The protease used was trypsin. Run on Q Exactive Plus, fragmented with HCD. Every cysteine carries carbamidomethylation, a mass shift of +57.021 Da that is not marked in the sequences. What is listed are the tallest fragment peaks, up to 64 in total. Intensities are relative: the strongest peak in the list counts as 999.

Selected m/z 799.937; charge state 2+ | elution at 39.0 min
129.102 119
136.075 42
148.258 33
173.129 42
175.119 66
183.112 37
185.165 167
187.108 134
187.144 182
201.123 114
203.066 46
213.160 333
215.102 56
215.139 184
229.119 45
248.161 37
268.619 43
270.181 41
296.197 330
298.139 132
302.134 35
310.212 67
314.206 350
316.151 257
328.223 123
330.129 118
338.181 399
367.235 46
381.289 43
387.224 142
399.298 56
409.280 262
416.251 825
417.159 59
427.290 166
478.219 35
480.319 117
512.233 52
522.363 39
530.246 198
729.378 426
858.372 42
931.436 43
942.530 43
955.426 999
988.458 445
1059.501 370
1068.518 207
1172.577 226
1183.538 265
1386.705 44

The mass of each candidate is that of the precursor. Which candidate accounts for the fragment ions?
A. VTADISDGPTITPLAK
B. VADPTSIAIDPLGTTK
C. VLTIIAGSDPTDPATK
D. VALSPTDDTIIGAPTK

The answer is VLTIIAGSDPTDPATK, option C. Matched b and y ions per candidate: 1 for A, 1 for B, 12 for C and 2 for D.

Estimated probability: 0.99
Peak annotations:
129.102,y1-H2O
185.165,a2
187.144,internal LT-CO
203.066,internal SD
213.160,b2
215.139,internal LT
248.161,y2
296.197,b3-H2O
310.212,internal LTI-H2O
314.206,b3
328.223,internal LTI
399.298,a4
409.280,b4-H2O
416.251,y4
427.290,b4
522.363,b5-H2O
530.246,y11^2
729.378,y7
931.436,y9
988.458,y10
1059.501,y11
1172.577,y12
1386.705,y14
Likely co-fragmented peptide: LSDVDLPYNAGDYR [z=2] - y1 175.119, b2 201.123, b3 316.151, y2 338.181, y7 858.372, y8 955.426, y10 1183.538